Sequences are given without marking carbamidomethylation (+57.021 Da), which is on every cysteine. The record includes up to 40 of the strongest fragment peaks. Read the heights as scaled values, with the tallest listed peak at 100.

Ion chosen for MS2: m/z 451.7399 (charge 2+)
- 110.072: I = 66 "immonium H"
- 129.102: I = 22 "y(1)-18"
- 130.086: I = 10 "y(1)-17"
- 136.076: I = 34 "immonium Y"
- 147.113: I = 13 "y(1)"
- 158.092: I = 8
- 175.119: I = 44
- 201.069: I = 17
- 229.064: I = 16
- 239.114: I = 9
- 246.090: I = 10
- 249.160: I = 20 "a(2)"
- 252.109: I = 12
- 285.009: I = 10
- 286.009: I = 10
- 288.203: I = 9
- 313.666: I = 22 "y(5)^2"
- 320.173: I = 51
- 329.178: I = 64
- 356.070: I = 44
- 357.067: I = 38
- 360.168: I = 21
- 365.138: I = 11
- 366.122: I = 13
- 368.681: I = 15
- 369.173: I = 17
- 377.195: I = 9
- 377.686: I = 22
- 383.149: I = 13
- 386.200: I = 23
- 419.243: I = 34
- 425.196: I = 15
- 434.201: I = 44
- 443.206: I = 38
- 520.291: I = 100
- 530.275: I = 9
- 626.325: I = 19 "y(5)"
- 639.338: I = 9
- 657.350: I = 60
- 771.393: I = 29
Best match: YLHDNIK
Estimated confidence: 90%
Protein match: Large ribosomal subunit protein eL22 (A0A0F7SIC1)
Location: 38-44
Taxon: Phaffia rhodozyma
Precursor neutral mass: 901.465 Da
Order not fixed by the main ion series: Y1-L2, H3-I6

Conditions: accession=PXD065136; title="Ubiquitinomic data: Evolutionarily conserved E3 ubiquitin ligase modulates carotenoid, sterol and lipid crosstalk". Sampled organism(s): Phaffia rhodozyma. Sample conditions: strain: CBS 6938; material: cells; time: 12 h culture; extract: K-ε-GG ubiquitin remnant peptide enrichment. The digest was prepared with trypsin. Instrument: Q Exactive HF-X (fragmentation by HCD).